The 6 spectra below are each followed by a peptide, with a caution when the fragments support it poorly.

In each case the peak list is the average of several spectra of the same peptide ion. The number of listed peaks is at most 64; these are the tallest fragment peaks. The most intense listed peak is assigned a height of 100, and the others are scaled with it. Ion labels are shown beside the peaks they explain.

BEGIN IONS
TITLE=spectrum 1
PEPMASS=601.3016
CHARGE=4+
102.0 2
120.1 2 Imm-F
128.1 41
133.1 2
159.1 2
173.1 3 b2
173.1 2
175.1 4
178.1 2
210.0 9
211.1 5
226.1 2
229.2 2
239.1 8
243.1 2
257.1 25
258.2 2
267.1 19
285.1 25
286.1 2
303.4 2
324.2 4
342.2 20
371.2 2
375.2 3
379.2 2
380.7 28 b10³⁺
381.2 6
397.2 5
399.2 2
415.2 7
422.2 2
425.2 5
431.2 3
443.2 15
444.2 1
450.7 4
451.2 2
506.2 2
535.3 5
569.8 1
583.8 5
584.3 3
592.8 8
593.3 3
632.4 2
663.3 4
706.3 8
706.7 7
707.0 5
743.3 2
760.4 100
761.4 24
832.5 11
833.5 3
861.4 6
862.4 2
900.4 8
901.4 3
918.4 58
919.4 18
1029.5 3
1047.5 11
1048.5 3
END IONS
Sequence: TAIPFEGERHNALDDARYQAK
Probability correct: 75%

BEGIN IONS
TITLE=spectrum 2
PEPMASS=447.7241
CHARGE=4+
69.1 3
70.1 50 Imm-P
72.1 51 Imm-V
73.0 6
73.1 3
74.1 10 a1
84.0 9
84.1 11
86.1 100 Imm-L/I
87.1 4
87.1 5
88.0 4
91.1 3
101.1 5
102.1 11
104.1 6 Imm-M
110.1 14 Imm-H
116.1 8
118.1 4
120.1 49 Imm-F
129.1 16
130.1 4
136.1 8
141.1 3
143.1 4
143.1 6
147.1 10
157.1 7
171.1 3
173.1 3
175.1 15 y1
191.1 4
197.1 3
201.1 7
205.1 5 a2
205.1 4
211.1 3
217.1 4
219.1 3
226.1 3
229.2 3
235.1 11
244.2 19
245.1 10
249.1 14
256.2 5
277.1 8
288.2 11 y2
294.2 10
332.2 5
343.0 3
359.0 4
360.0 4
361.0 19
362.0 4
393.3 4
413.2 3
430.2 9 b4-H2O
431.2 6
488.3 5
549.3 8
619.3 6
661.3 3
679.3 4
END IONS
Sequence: TMNTPHGDAITVFDLR
Probability correct: 60%

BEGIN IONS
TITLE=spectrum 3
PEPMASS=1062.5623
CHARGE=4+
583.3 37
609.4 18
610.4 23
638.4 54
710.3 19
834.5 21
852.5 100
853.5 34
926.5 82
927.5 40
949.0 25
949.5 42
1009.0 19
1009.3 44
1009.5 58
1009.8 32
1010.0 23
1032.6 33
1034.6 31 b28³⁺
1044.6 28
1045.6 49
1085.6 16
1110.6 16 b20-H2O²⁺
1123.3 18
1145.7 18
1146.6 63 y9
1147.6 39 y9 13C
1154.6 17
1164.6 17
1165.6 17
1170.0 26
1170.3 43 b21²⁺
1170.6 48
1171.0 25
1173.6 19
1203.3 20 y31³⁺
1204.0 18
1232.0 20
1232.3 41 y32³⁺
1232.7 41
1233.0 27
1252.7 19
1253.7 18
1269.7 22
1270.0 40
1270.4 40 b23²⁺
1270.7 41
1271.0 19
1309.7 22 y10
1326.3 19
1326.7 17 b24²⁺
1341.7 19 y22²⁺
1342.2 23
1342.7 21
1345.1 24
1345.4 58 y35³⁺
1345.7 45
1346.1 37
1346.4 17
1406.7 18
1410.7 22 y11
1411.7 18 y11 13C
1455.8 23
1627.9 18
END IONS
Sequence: TLPELSVAALTEIVKTWQEQTAELGKTYPWVQVFENK
Probability correct: 90%

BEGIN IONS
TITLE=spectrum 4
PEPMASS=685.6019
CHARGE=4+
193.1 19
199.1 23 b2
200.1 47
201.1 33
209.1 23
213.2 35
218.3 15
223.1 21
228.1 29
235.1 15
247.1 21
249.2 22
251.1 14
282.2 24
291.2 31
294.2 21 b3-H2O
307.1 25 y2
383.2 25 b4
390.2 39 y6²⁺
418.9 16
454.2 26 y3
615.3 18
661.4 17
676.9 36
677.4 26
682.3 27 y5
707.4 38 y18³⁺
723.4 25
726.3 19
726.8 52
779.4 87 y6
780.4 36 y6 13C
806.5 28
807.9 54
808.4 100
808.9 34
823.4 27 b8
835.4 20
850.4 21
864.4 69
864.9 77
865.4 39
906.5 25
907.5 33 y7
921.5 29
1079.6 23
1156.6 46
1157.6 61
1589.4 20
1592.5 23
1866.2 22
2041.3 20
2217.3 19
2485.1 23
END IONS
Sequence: TPIAHTMAWPNRVNSGVKPLDFC[Carbamidomethyl]K
Probability correct: 90%

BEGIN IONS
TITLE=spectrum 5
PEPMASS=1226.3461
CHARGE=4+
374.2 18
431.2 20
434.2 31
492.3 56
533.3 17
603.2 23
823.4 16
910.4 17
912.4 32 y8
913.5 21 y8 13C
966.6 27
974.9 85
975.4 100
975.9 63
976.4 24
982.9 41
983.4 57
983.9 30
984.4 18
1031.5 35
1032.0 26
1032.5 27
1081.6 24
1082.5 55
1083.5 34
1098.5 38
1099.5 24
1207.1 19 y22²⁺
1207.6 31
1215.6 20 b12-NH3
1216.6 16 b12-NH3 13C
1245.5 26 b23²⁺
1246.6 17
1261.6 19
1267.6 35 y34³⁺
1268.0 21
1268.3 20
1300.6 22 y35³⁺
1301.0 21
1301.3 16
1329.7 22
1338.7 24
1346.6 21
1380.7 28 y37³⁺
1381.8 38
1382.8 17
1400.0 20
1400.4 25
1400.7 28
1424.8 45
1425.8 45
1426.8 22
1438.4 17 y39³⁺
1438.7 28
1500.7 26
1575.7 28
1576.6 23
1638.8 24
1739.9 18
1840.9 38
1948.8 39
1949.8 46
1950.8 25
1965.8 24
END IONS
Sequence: TDTSDADGQIVEERPVTFSAEQLAAALDTFRGDIEQIPSM[Oxidation]YSALK
Probability correct: 60%

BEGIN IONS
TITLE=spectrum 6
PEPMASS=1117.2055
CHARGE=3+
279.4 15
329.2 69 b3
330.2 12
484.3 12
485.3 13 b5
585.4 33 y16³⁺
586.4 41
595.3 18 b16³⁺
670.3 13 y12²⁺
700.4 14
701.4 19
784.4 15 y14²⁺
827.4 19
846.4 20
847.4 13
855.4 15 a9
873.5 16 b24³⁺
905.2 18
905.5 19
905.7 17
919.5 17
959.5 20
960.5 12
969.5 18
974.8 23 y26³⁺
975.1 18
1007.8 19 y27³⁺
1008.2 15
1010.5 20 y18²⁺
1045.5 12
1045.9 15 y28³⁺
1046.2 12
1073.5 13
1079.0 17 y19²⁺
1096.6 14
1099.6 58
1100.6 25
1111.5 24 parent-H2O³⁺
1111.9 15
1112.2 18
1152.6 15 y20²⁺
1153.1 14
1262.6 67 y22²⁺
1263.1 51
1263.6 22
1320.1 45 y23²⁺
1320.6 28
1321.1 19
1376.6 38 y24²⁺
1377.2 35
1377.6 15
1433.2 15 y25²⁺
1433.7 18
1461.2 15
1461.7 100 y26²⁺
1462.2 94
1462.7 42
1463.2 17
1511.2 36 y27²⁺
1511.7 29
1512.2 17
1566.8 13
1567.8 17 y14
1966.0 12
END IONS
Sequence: TNLVGLLDGYFHHEADVEGGQHLNVN[Deamidated]VMNR
Probability correct: 40%
Other possibilities: TNLVGLLDGYFHHEADVEGGQHLNVNVMN[Deamidated]R (confidence 30%); TNLVGLLDGYFHHEADVEGGQHLN[Deamidated]VNVMNR (confidence 20%)
The peaks do not settle the modification site.

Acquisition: The sample originates from Escherichia coli. Tandem mass spectra were obtained by HCD. Low-resolution MS/MS; allow 0.5 m/z on fragment masses.